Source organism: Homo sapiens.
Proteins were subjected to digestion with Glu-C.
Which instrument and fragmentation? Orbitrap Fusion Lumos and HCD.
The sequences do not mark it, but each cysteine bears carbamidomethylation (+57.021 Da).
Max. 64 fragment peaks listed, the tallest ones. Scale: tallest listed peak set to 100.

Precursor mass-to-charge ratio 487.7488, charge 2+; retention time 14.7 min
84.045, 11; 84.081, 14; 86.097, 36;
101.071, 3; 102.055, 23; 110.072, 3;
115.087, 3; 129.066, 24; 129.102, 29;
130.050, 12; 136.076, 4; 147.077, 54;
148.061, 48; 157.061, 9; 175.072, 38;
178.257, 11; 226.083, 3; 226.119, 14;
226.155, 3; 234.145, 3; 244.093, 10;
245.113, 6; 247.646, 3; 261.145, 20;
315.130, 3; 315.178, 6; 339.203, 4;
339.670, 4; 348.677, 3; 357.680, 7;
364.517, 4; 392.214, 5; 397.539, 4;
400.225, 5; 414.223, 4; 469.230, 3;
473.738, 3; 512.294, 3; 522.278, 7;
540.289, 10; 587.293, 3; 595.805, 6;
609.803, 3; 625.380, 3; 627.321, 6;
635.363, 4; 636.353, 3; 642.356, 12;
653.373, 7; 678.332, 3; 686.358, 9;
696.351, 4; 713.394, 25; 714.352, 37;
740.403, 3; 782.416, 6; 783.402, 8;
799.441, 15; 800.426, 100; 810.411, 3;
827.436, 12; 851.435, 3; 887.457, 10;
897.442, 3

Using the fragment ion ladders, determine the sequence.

Neutral mass 973.483 Da (precursor m/z 487.7488, 2+).

The y ladder begins at 19.018 (water plus a proton) and is read from the C-terminus:
y1 148.061: +129.043 = E
y2 261.145: +113.084 = L/I
y? 642.356: +381.211 = a gap, left open
y? 713.394: +71.038 = A
y? 800.426: +87.032 = S
y? 887.457: +87.031 = S
Gap between the last y ion and the whole peptide (MH+): 87.03 = S

Take a proton (1.007) as the start and read the b series from the N-terminus:
b2 175.072: +174.065 = maybe S + S
b? 714.352: +539.280 = a gap, left open
b? 827.436: +113.084 = L/I
The gap from the last b ion to the whole peptide (MH+, less water) is 129.04, which corresponds to E

These steps get as far as SSSA(381.211 Da)LE, leaving the gaps open. L is written for L/I.

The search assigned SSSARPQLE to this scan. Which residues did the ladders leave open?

381.211: RPQ, 381.212 by calculation
Its calculated mass is 973.483 Da, and the precursor gives 973.483.

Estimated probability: 0.99
Matched peaks: 84.045 -> imm E-18, 86.097 -> imm L/I, 101.071 -> imm Q, 102.055 -> imm E, 130.050 -> y1-18, 147.077 -> a2, 148.061 -> y1, 157.061 -> b2-18, 175.072 -> b2, 226.119 -> PQ internal, 244.093 -> b3-18, 261.145 -> y2, 315.130 -> b4-18, 315.178 -> SAR internal, 339.203 -> PQL internal, 348.677 -> b7-18(2+), 357.680 -> b7(2+), 414.223 -> b8(2+), 469.230 -> y4-17, 642.356 -> y5, 686.358 -> a7, 713.394 -> y6, 714.352 -> b7, 782.416 -> y7-18, 783.402 -> y7-17, 799.441 -> a8, 800.426 -> y7, 810.411 -> b8-17, 827.436 -> b8, 887.457 -> y8